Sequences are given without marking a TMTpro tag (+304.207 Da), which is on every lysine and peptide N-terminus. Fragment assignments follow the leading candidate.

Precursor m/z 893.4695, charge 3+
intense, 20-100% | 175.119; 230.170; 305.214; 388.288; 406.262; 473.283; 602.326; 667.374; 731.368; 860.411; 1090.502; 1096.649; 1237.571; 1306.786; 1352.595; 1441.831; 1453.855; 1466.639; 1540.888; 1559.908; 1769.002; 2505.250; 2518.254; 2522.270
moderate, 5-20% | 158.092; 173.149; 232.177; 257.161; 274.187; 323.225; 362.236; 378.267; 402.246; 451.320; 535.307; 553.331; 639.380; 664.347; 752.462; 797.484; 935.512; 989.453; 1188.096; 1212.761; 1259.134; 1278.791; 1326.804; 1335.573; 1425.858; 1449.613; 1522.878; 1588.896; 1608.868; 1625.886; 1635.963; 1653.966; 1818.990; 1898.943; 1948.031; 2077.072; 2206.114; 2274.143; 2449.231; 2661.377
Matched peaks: y1 = 175.119; y2 = 274.187; y3 = 402.246; y4 = 473.283; y5 = 602.326; y6 = 731.368; y7 = 860.411; y8 = 989.453; y9 = 1090.502; y10 = 1237.571; y11 = 1352.595; y12 = 1466.639; y13 = 1898.943; b1 = 406.262; b2 = 553.331; b3 = 667.374; b5 = 1212.761; b6 = 1326.804; b7 = 1441.831; b8 = 1588.896; b10 = 1818.990; b11 = 1948.031; b12 = 2077.072; b13 = 2206.114; y1-17 = 158.092; y2-17 = 257.161; y11-17 = 1335.573; y12-17 = 1449.613; a1 = 378.267; a3 = 639.380; intact tag = 305.214
Peptide: TFNIKNDFTEEEEAQVR, 99%
Mods: only the fixed ones
Theoretical neutral mass: 2677.3845 Da
Error: +0.8 ppm
Source protein: S-phase kinase-associated protein 1 (Skp1, Q9WTX5)
Position in protein: 138-154
Organism: Mus musculus
Neutral mass: 2677.387 Da

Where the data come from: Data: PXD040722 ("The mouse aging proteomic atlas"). The sample was obtained from Mus musculus. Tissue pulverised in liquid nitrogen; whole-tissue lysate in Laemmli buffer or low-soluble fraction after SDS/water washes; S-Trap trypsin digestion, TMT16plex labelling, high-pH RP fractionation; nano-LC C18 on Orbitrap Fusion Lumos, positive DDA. The sample: strain: C57BL/6J; genotype: wild type; mixed in run: ages 6, 15, 24 and 30 months. Proteolytic enzyme: trypsin. Recorded on Orbitrap Fusion Lumos.